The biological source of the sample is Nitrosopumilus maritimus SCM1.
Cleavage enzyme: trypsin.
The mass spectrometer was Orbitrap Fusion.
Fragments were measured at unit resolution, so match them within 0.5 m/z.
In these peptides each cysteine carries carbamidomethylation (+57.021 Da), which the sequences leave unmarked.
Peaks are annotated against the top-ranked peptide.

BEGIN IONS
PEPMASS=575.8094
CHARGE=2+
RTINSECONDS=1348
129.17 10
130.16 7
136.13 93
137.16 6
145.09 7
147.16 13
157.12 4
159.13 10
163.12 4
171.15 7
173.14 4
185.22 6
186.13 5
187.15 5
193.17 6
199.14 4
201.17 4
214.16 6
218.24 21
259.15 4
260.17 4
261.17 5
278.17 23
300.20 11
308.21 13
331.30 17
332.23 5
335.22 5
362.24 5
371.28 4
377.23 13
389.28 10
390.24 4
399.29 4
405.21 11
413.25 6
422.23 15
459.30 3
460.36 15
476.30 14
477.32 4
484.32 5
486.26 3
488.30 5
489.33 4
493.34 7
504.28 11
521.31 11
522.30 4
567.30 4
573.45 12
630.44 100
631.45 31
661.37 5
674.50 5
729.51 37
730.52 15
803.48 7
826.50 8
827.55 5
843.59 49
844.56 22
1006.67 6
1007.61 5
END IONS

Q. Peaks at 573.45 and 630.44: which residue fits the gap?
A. Observed difference: 56.99. Matching residue: glycine (G). Residue mass: 57.02.

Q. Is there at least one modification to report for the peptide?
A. No.

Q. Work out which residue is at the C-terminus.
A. That is lysine (K).

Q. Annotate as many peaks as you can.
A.
147.16,y1
218.24,y2
331.30,y3
460.36,y4
573.45,y5
630.44,y6
729.51,y7
843.59,y8
1006.67,y9
145.09,b2
308.21,b3
422.23,b4
521.31,b5
129.17,y1-H2O
201.17,y2-NH3
826.50,y8-NH3
405.21,b4-NH3
504.28,b5-NH3
803.48,b8-NH3
493.34,a5
136.13,Imm-Y
522.30,b5 iso1
631.45,y6 iso1
730.52,y7 iso1
827.55,y8-NH3 iso1
844.56,y8 iso1

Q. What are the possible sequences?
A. SGYNVGLEIAK (99%)

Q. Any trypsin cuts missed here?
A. No missed cleavages.